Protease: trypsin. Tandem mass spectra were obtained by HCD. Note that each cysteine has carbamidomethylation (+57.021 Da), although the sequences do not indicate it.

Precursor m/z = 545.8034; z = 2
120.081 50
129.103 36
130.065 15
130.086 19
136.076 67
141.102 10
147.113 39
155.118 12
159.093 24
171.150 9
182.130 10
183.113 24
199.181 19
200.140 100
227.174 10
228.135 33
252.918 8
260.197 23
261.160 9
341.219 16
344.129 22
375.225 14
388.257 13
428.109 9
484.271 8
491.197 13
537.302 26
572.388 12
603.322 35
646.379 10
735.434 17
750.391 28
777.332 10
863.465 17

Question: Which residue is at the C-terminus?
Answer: Lysine [K].

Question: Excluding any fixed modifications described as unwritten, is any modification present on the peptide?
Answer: No, none.

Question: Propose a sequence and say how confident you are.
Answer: {"NLIFPMDIK": "99%"}

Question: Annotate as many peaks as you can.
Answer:
m/z 200.140: a2
m/z 120.081: imm. F
m/z 147.113: y1
m/z 129.103: y1-H2O
m/z 603.322: y5
m/z 228.135: b2
m/z 750.391: y6
m/z 260.197: y2
m/z 344.129: PMD internal
m/z 130.086: y1-NH3
m/z 199.181: LI-CO internal
m/z 863.465: y7
m/z 341.219: b3
m/z 375.225: y3
m/z 491.197: FPMD internal
m/z 227.174: LI internal
m/z 261.160: IF internal

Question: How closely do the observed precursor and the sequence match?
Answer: The deviation from the calculated m/z of 545.8019 is +2.7 ppm.

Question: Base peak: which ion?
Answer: That peak, m/z 200.140, is a2: the first 2 residues (NL), charge 1+, minus CO.

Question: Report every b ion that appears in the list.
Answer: b2 and b3.